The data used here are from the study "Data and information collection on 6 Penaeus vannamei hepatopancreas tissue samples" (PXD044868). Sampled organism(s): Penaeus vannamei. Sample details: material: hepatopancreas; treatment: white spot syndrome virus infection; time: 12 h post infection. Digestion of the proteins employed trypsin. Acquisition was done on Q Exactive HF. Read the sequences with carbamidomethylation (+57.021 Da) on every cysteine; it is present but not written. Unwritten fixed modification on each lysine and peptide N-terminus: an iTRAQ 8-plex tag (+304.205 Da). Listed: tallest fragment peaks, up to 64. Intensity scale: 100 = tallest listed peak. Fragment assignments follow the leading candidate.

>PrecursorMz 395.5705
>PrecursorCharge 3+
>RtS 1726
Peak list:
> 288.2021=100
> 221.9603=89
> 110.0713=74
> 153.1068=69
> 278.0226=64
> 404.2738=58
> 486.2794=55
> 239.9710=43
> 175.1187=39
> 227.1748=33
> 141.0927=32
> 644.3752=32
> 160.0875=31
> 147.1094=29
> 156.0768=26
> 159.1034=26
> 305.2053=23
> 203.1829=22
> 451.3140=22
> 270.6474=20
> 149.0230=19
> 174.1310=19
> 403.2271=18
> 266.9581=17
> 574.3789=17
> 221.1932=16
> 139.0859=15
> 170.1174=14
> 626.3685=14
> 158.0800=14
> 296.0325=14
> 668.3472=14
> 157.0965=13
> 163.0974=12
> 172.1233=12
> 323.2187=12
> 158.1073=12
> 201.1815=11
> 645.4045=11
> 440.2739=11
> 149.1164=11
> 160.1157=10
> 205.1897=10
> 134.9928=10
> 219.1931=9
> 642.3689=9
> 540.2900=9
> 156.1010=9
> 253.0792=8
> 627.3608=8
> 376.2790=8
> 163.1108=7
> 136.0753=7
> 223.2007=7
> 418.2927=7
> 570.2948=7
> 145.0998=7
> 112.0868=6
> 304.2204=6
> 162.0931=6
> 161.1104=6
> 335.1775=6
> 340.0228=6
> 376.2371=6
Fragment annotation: 110.0713: imm H; 112.0868: imm R-NH3; 175.1187: y1+; 270.6474: y4++; 288.2021: y2+; 403.2271: y3+; 418.2927: b1+; 540.2900: y4+; 574.3789: b3+; 668.3472: y6+
Sequence: LVGAHDLR [almost certain]
PTMs: only the fixed ones; Elemental formula: C45[13C]7H89N16[15N]O14; Mass error: -7.0 ppm; Intensity explained: 22%; Bond coverage: 7 of 7; Source protein: CUB-serine protease (C7M84_006852, A0A3R7STR0); Residues: 349-356; Taxon: Penaeus vannamei; Observed mass: 1183.690 Da; Termini: one end was not made by the enzyme; Residues the ladder does not order: none